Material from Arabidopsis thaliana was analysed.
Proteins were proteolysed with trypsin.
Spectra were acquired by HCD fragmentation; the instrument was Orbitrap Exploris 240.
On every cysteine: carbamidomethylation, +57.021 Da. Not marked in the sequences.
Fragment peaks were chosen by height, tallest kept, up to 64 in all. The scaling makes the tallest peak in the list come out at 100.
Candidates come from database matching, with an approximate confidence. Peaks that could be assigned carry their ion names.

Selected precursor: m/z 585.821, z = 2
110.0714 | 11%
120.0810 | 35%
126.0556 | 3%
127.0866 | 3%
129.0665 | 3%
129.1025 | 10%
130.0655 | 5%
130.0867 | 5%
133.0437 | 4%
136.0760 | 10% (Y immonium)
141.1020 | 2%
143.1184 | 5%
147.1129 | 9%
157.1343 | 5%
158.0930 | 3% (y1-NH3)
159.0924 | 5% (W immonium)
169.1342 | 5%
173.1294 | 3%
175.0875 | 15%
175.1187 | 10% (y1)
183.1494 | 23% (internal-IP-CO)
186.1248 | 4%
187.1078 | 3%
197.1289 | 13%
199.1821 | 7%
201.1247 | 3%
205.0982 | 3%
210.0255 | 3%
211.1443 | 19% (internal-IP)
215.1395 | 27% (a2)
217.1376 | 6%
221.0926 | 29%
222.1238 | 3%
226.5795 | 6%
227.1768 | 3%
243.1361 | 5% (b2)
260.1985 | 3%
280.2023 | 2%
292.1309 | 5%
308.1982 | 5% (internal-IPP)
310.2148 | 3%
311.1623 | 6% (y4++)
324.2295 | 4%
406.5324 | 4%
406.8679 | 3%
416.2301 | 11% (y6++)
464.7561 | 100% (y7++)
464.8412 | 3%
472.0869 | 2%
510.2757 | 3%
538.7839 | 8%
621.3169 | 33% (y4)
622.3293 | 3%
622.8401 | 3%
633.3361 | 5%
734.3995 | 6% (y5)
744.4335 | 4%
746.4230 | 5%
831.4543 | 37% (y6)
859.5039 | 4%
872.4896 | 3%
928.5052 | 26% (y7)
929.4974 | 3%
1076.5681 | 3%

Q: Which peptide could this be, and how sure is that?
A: EIPPLPWYR
Probability: 99%

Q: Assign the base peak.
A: The signal at m/z 464.7561 corresponds to y7++, namely the last 7 residues (PPLPWYR), charge 2+.

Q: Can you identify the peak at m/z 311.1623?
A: The peak at m/z 311.1623 is assigned to y4++, which represents the last 4 residues (PWYR), charge 2+.

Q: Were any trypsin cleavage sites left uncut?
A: Count: 0.

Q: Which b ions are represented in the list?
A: b2.